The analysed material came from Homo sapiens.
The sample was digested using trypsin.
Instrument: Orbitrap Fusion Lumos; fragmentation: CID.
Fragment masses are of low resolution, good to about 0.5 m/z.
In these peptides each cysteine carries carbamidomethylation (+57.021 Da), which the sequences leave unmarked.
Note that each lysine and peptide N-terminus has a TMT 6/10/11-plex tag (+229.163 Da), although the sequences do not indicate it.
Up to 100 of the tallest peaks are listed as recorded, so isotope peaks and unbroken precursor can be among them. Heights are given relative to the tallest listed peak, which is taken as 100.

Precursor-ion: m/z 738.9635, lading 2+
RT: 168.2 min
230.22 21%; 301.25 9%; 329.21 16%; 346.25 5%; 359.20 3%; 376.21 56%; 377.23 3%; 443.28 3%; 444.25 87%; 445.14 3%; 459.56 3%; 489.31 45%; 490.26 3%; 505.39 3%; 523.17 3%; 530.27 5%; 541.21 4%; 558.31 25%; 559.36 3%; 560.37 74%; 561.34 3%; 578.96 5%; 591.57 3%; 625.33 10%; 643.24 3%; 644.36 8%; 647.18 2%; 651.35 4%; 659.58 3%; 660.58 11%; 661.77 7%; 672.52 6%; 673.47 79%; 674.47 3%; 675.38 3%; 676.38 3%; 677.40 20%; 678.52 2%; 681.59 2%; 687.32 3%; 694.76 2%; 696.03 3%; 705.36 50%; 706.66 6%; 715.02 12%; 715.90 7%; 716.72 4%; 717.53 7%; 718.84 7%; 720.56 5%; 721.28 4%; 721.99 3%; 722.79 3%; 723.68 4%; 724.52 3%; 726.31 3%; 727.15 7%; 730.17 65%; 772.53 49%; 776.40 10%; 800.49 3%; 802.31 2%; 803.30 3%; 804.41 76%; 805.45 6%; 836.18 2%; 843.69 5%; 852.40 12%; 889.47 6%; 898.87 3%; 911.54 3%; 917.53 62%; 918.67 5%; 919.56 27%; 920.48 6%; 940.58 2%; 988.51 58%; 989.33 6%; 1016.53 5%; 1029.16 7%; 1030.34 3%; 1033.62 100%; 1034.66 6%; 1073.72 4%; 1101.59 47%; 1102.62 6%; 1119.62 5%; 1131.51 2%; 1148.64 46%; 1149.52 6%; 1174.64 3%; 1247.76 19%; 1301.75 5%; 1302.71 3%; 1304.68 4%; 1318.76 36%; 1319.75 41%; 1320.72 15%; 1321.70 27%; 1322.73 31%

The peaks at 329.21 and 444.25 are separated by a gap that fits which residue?
The step is 115.04; aspartate (D) has residue mass 115.03 and matches it.

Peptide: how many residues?
9 residues in total.

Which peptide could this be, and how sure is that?
  VDNFVIALK	high, 99%

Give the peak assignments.
y1 at 376.21, y2 at 489.31, y3 at 560.37, y4 at 673.47, y5 at 772.53, y6 at 919.56, y7 at 1033.62, y8 at 1148.64, b1 at 329.21, b2 at 444.25, b3 at 558.31, b4 at 705.36, b5 at 804.41, b6 at 917.53, b7 at 988.51, b8 at 1101.59, y1-NH3 at 359.20, b3-NH3 at 541.21, b4-H2O at 687.32, a1 at 301.25, a3 at 530.27, a4 at 677.40, a5 at 776.40, a6 at 889.47, parent-H2O(2+) at 730.17, y1 isotope at 377.23, b2 isotope at 445.14, y2 isotope at 490.26, b3 isotope at 559.36, y3 isotope at 561.34, y4 isotope at 674.47, b5 isotope at 805.45, b6 isotope at 918.67, y6 isotope at 920.48, b7 isotope at 989.33, y7 isotope at 1034.66, b8 isotope at 1102.62, y8 isotope at 1149.52

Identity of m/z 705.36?
m/z 705.36 = b4; the first 4 residues (VDNF), charge 1+.

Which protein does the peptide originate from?
Guanine nucleotide exchange factor subunit RIC1 (RIC1, Q4ADV7), residues 1104 to 1112.

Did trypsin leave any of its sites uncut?
Missed sites: 0.

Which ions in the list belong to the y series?
y1, y2, y3, y4, y5, y6, y7 and y8.